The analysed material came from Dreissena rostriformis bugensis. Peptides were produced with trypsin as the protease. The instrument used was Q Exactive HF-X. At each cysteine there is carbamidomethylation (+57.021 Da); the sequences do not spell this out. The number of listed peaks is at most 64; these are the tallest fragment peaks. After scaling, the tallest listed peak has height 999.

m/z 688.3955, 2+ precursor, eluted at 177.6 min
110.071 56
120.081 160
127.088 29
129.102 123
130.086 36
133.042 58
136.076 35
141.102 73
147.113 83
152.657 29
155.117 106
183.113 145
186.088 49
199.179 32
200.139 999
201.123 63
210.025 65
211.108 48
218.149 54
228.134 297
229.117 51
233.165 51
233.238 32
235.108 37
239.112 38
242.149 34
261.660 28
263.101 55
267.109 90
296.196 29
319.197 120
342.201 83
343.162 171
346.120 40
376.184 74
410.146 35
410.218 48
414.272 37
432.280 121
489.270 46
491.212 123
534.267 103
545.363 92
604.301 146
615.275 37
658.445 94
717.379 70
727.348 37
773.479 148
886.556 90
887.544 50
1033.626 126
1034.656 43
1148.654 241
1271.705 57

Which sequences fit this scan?
NIDFLDILLTAK [99%]

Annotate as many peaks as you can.
y1 147.113 | y2 218.149 | y3 319.197 | y4 432.280 | y5 545.363 | y6 658.445 | y7 773.479 | y8 886.556 | y9 1033.626 | y10 1148.654 | b2 228.134 | b3 343.162 | y1-H2O 129.102 | y1-NH3 130.086 | y2-NH3 201.123 | y4-H2O 414.272 | b2-NH3 211.108 | a2 200.139 | int(ID) 229.117 | int(DF-CO) 235.108 | int(DF) 263.101 | int(LDI) 342.201 | int(IDF) 376.184 | int(IDFL) 489.270 | int(DFLD) 491.212 | imm. F 120.081

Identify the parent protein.
Cytochrome P450 (DPMN_093532, A0A9D4R132, Dreissena polymorpha), residues 272 to 283.

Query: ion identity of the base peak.
You are looking at a2 at m/z 200.139, which corresponds to the first 2 residues (NI), charge 1+, minus CO.

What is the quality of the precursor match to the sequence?
The deviation from the calculated m/z of 688.3952 is +0.4 ppm.